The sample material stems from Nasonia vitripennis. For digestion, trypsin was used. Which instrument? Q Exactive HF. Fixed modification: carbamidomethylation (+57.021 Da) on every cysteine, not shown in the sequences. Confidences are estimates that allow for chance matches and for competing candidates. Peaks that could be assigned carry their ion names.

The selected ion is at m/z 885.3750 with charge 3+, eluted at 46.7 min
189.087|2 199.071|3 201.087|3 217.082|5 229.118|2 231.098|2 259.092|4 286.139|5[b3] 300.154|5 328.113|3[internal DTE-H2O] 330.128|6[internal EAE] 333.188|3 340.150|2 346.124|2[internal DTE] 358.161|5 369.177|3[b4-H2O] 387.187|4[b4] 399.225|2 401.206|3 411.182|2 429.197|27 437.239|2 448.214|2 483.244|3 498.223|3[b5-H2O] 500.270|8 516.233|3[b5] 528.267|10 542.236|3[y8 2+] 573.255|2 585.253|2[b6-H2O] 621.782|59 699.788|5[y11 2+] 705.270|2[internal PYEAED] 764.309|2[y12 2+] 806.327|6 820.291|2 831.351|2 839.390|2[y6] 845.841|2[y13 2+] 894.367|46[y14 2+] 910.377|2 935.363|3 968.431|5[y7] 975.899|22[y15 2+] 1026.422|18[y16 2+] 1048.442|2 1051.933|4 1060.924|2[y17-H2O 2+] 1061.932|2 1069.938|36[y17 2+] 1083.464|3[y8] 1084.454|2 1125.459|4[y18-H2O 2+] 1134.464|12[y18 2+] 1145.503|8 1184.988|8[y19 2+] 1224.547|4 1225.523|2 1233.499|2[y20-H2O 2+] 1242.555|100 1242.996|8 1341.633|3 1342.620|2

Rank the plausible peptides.
GLDTESTYPYEAEDDECRYNAR
Confidence in the match: highly likely, 90%
Alternatives: none
Looks chimeric with: VAEEVPPLEGGEDDASR [z=2] - b3 300.154 | y3 333.188 | b4 429.197 | y4 448.214 | b5 528.267 | y8 806.327 | y9 935.363 | y11 1145.503 | y12 1242.555 | y13 1341.633